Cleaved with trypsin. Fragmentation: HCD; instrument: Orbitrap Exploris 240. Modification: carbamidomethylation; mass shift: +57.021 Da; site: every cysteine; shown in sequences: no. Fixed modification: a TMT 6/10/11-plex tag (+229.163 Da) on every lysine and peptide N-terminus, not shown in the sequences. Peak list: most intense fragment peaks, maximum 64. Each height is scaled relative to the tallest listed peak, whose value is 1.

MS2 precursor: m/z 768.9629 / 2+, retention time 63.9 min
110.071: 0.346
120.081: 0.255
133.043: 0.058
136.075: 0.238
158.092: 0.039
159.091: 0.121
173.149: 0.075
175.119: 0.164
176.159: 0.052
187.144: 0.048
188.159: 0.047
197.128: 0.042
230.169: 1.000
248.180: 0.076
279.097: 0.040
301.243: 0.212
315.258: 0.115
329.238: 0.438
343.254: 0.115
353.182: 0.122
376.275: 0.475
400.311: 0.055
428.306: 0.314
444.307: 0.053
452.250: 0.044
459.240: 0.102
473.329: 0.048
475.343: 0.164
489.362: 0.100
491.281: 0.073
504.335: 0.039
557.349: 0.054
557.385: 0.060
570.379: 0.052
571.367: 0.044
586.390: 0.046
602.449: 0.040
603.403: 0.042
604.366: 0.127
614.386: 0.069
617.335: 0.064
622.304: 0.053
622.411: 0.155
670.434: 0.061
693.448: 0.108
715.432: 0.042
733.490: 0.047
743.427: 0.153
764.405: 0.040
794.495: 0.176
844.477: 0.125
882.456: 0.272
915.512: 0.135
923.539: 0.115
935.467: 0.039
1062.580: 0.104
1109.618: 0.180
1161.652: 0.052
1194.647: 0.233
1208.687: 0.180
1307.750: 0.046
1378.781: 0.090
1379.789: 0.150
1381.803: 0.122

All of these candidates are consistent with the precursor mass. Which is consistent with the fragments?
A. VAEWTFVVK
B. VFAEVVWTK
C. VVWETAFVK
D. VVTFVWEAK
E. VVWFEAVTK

The answer is C. Matched b and y ion counts: 6 for A, 4 for B, 16 for C, 6 for D and 8 for E.

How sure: 99%
Peak annotations: 376.275 (y1) | 475.343 (y2) | 622.411 (y3) | 693.448 (y4) | 794.495 (y5) | 923.539 (y6) | 1109.618 (y7) | 1208.687 (y8) | 329.238 (b1) | 428.306 (b2) | 614.386 (b3) | 743.427 (b4) | 844.477 (b5) | 915.512 (b6) | 1062.580 (b7) | 1161.652 (b8) | 301.243 (a1) | 400.311 (a2) | 586.390 (a3) | 715.432 (a4) | 120.081 (immonium F) | 159.091 (immonium W) | 230.169 (whole tag)